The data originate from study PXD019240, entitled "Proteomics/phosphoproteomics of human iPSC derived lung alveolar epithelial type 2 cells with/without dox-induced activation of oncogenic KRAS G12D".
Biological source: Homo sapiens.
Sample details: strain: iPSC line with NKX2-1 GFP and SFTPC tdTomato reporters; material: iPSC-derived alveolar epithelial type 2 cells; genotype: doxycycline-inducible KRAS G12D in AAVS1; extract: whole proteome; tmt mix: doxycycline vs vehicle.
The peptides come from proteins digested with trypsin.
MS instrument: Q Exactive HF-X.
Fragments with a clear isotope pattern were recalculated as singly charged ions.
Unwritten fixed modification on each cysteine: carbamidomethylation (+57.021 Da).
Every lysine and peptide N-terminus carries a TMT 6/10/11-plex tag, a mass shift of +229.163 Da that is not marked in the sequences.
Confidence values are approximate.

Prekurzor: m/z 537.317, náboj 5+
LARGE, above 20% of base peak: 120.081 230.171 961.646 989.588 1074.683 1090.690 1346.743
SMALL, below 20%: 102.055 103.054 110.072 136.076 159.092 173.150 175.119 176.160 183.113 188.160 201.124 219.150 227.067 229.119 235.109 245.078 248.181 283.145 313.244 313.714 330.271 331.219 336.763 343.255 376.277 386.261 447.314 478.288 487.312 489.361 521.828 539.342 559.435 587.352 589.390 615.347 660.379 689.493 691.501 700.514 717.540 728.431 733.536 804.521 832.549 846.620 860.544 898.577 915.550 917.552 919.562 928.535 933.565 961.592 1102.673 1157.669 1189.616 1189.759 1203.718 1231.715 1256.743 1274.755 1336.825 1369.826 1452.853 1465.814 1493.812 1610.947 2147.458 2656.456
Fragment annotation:
ion	m/z
y(1) +K	376.277
y(2) +K	733.536
y(3) +L	846.620
y(4) +D	961.646
y(5) +E	1090.690
y(6) +V	1189.759
y(7) +F	1336.825
b(2) +KL	700.514
b(3) +C	860.544
b(4) +E	989.588
b(5) +L	1102.673
b(6) +E	1231.715
b(7) +D	1346.743
b(8) +F	1493.812
a(1)	559.435
a(3)	832.549
a(4)	961.592
a(5)	1074.683
a(6)	1203.718
a(8)	1465.814
internal VE-28	201.124
internal ED-18	227.067
internal VE	229.119
internal ED	245.078
immonium E	102.055
immonium F	120.081
tag ion	230.171
Possible peptides: {"KLCELEDFVEDLKK": "high"}
PTMs: only the fixed ones
Matched intensity: 76%
Bonds covered: 12 of 13
From protein: Sickle tail protein homolog (KIAA1217, Q5T5P2)
Residues: 724-737
Taxon: Homo sapiens
Measured neutral mass: 2681.549 Da